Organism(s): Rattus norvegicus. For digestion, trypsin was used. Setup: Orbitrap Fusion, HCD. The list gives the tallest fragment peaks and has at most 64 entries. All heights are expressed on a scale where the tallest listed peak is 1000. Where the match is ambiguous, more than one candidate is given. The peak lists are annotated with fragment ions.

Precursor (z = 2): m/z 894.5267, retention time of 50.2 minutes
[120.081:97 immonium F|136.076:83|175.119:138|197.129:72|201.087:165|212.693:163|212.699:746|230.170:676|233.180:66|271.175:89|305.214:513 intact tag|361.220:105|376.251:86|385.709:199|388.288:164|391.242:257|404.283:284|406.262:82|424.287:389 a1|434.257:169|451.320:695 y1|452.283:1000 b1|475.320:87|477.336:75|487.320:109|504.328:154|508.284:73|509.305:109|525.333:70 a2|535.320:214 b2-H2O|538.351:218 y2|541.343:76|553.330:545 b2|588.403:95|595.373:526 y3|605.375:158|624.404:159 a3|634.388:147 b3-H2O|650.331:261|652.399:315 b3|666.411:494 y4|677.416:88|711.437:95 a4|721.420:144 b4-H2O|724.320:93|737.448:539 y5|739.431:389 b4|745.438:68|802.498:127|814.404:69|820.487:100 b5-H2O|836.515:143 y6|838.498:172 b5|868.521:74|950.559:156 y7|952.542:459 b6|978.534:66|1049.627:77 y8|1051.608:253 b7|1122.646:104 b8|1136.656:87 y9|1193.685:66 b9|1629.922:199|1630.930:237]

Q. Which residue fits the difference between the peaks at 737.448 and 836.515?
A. The residue mass of valine (V) is 99.068, which matches the gap of 99.067.

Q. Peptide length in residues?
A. It has 12 residues.

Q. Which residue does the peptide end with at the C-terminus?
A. That is lysine (K).

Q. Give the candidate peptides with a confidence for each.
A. [TMTpro]-FTVSVNVAAGSK[TMTpro]
How sure: 99%
Alternative assignments: -

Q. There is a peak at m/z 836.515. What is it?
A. For m/z 836.515, the assignment is y6: the last 6 residues (VAAGSK), charge 1+.

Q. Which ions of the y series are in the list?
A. y1, y2, y3, y4, y5, y6, y7, y8 and y9.

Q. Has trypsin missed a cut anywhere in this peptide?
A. Missed sites: 0.